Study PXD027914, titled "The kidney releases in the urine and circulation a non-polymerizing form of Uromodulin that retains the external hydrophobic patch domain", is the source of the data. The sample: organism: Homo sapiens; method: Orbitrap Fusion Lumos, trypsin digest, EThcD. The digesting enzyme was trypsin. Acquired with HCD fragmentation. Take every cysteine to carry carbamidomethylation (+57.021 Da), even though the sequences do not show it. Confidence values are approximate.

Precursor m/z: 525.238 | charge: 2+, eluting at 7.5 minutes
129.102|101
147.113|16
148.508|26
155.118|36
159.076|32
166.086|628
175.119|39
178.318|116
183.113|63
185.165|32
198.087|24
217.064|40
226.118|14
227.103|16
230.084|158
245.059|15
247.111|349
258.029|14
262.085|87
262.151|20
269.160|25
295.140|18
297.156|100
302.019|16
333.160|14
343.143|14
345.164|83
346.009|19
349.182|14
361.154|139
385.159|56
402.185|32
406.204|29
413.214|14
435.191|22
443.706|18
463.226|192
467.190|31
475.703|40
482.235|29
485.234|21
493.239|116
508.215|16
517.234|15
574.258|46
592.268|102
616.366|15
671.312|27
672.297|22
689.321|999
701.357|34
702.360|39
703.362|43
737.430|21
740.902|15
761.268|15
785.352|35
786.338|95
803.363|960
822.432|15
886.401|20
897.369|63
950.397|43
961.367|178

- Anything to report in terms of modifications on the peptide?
  Yes: oxidation on M2.

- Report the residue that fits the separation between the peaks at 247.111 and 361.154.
  Observed 114.043, residue mass 114.043, matched to asparagine (N).

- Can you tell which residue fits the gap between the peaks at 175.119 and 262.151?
  The peaks are 87.032 apart, matching serine (S) with residue mass 87.032.

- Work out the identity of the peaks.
  * 175.12 = y1
* 183.11 = b2-CH4SO
* 227.10 = int. PE
* 247.11 = b2
* 262.09 = int. M[+15.9949]N
* 262.15 = y2
* 297.16 = b3-CH4SO
* 333.16 = a3
* 343.14 = b3-H2O
* 345.16 = y7^2
* 349.18 = y3
* 361.15 = b3
* 402.19 = y8^2
* 406.20 = y4
* 443.71 = y9-CH4SO^2
* 463.23 = y5
* 467.19 = y9-NH3^2
* 475.70 = y9^2
* 493.24 = p-CH4SO^2
* 574.26 = y6-H2O
* 592.27 = y6
* 671.31 = y7-H2O
* 672.30 = y7-NH3
* 689.32 = y7
* 785.35 = y8-H2O
* 786.34 = y8-NH3
* 803.36 = y8
* 886.40 = y9-CH4SO
* 950.40 = y9

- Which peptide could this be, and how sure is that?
  VM[+15.9949]NPEGGSSR, secure, 99%

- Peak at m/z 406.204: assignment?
  Ion y4 is the peak at m/z 406.204: the last 4 residues (GSSR), charge 1+.

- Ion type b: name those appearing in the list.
  b2 and b3.

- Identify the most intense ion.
  What appears at m/z 689.321 is y7, namely the last 7 residues (PEGGSSR), charge 1+.

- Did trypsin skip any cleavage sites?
  Missed sites: 0.